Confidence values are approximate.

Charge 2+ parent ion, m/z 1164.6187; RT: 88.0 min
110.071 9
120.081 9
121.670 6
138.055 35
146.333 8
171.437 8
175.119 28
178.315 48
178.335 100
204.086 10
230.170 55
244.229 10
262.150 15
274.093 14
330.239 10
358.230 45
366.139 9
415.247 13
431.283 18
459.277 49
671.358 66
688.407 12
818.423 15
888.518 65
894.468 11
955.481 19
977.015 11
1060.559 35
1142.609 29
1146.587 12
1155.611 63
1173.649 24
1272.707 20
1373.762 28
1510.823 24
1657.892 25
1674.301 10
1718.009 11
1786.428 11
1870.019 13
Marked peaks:
175.119  y1
688.407  y6
888.518  y8
1060.559  y10
1173.649  y11
1272.707  y12
1373.762  y13
1510.823  y14
1657.892  y15
358.230  b1
459.277  b2
671.358  b4
818.423  b5
955.481  b6
1155.611  b8
977.015  y18-H2O++
330.239  a1
431.283  a2
110.071  immonium H
120.081  immonium F
230.170  whole tag
Best match: (tmt)-QTPDFHTVIGDTVTGLLER
Match confidence: 99%
Mods: a TMT 6/10/11-plex tag on the N-terminus
Elemental formula: C100[13C]4H167N26[15N]O33
Monoisotopic mass: 2327.2324 Da
Precursor mass error: -4.1 ppm
Matched intensity: 63%
Backbone bonds with an ion: 11 of 18
Order not shown by the fragments: P3-D4, G10-D11, T12-V13, T14-E18

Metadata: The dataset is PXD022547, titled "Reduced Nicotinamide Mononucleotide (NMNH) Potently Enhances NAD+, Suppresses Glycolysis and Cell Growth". Biological source: Homo sapiens. Proteins were proteolysed with trypsin. Instrument used: Orbitrap Fusion Lumos. Fragmentation used: HCD.